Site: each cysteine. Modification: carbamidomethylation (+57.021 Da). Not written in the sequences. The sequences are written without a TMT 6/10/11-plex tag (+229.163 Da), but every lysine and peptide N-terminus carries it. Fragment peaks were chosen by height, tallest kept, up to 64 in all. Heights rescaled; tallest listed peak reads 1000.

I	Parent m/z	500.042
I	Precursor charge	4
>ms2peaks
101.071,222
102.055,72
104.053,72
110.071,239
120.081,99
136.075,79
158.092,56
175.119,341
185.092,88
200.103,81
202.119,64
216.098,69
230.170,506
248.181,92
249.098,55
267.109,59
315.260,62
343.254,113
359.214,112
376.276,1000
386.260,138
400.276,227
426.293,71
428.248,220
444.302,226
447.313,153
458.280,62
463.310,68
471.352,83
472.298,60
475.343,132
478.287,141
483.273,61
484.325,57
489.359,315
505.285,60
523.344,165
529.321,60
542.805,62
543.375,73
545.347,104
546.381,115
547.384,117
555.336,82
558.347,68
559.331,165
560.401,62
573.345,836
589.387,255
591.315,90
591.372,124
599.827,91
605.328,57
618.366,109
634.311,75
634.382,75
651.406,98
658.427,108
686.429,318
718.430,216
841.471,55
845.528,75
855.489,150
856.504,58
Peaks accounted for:
101.071 immonium Q
102.055 immonium E
110.071 immonium H
216.098 internal NT
230.170 intact tag
249.098 internal HE-H2O
267.109 internal HE
315.260 a1+
343.254 b1+
376.276 y1+
426.293 b2-H2O+
428.248 y5++
444.302 b2+
475.343 y2+
483.273 y6-H2O++
542.805 y7++
545.347 a3+
555.336 b3-H2O+
573.345 b3+
589.387 y3+
591.315 y8-NH3++
599.827 y8++
686.429 b4+
718.430 y4+
855.489 y5+
Rank 1: LTEIINTQHENVK
Probability correct: 99%
Mods: only the fixed ones | Elemental formula: C82[13C]8H151N21[15N]2O27 | Intensity explained: 56% | Bond coverage: 11 of 12 | From protein: Glycerol-3-phosphate dehydrogenase [NAD(+)], cytoplasmic (Gpd1, O35077) | Location: 50-62 | Protein's organism: Rattus norvegicus | Precursor neutral mass: 1996.139 Da

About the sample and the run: The analysed material came from Rattus norvegicus. Recorded for this sample: strain: INS-1E; material: cell lysate; medium: Krebs-Ringer bicarbonate HEPES buffer; multiplexed conditions: high glucose 16.7 mM and low glucose 2.5 mM at 5, 30 and 60 min. Peptides were produced with trypsin as the protease. Which instrument? LTQ Orbitrap Elite.